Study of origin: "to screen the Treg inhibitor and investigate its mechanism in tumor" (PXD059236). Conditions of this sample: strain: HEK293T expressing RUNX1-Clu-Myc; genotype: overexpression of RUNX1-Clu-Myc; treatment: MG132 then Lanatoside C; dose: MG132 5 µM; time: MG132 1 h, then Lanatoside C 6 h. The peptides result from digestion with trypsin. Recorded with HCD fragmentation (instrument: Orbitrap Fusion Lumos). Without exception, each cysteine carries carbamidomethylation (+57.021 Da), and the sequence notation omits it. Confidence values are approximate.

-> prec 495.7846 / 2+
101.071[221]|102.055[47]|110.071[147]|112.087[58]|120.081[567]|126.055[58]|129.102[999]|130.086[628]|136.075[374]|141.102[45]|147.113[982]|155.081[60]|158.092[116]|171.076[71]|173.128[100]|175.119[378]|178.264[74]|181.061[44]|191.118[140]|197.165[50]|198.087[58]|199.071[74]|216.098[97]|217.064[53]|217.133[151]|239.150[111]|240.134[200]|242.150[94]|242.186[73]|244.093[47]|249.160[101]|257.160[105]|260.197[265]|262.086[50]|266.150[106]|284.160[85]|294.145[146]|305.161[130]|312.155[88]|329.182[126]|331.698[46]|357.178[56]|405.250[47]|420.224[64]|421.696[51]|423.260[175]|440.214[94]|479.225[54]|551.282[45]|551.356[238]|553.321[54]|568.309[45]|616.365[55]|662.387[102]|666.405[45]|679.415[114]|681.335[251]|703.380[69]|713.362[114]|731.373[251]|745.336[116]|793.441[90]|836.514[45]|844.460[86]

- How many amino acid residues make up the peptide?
  Number of residues: 8.

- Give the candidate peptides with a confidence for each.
  (pyro)-QSIQKYIK
Estimated probability: 99%
Not ruled out: -

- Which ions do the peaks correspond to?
  - Q immonium, 101.071
- y1-H2O, 129.102
- y1-NH3, 130.086
- Y immonium, 136.075
- y1, 147.113
- a2, 171.076
- b2-H2O, 181.061
- b2, 199.071
- internal IQ, 242.150
- y2-H2O, 242.186
- internal QK, 257.160
- y2, 260.197
- a3, 284.160
- b3-H2O, 294.145
- b3, 312.155
- internal SIQ, 329.182
- y5-NH3++, 331.698
- y3-H2O, 405.250
- internal QKY, 420.224
- y3, 423.260
- b4, 440.214
- b5-NH3, 551.282
- y4, 551.356
- b5, 568.309
- y5-NH3, 662.387
- y5, 679.415
- a6, 703.380
- b6-H2O, 713.362
- b6, 731.373
- b7, 844.460

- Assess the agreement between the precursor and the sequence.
  The deviation from the calculated m/z of 495.7846 is +0.1 ppm.

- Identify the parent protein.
  Histone H1.0 (H1-0, P07305), residues 48 to 55.

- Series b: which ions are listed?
  b2, b3, b4, b5, b6 and b7.

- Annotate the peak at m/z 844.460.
  It is b7 at m/z 844.460: the first 7 residues (QSIQKYI), charge 1+.